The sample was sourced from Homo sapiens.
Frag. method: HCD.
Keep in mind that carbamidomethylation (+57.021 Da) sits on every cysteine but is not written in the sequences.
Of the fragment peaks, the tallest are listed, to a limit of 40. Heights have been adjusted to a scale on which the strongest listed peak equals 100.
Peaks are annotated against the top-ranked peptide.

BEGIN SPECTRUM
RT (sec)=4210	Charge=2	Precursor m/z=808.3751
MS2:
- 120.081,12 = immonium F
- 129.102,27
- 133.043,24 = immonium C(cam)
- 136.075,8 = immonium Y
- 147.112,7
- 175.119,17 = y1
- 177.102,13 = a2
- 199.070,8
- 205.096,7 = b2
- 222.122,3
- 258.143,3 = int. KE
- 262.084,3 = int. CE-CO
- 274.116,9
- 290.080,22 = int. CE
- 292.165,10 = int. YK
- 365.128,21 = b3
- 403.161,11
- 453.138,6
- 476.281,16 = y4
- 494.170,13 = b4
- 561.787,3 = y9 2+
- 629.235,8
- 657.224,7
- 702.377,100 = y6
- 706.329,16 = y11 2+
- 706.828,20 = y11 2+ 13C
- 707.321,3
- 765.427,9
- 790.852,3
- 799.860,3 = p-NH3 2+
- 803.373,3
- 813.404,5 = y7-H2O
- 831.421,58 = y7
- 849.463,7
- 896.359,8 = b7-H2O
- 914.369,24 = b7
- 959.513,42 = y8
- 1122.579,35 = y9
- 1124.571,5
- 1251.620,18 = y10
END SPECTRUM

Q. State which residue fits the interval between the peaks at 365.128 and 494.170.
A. With a residue mass of 129.043, glutamate (E) matches the gap of 129.042.

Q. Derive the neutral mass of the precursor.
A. The neutral mass is 1614.736 Da, from (m/z − 1.00728) × 2.

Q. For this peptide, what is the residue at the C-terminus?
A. Arginine, R.

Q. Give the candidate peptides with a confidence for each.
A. GFCEYKEPESTLR
P(correct): 99%
Other possibilities: nothing close

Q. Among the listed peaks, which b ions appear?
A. b2, b3, b4 and b7.

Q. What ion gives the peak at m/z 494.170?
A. Assignment for m/z 494.170: b4, i.e. the first 4 residues (GFCE), charge 1+.

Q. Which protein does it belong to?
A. RNA-binding protein 25 (RBM25, P49756), residues 130 to 142.